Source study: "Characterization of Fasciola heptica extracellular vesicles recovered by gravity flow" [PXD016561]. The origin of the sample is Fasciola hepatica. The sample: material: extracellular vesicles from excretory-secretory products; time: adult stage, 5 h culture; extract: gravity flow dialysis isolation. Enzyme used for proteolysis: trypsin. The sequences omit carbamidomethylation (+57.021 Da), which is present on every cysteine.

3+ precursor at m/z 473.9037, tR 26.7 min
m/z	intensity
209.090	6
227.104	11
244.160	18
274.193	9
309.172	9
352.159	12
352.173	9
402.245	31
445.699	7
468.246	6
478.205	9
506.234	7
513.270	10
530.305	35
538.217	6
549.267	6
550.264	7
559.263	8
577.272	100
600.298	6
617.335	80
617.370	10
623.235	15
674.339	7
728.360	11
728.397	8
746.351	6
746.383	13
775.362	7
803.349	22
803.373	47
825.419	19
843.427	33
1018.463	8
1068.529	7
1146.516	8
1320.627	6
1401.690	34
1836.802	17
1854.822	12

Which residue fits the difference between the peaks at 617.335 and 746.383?
Spacing 129.048 -> glutamate (E), residue mass 129.043.

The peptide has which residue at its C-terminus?
That is arginine (R).

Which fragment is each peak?
* 402.245 = y3 +QVR
* 530.305 = y4 +Q
* 617.335 = y5 +S
* 309.172 = y5++
* 746.383 = y6 +E
* 843.427 = y7 +P
* 1068.529 = y10 +PGA
* 1320.627 = y12 +DH
* 352.159 = b3 +VDH
* 506.234 = b5 +PG
* 577.272 = b6 +A
* 803.373 = b8 +PE
* 445.699 = b9++ +S
* 1018.463 = b10 +Q
* 1146.516 = b11 +Q
* 513.270 = y4-NH3
* 728.360 = y6-H2O
* 825.419 = y7-H2O
* 559.263 = b6-H2O
* 209.090 = int(PE-H2O)
* 227.104 = int(PE)

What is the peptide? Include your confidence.
VDHPGAPESQQVR, confident, 99%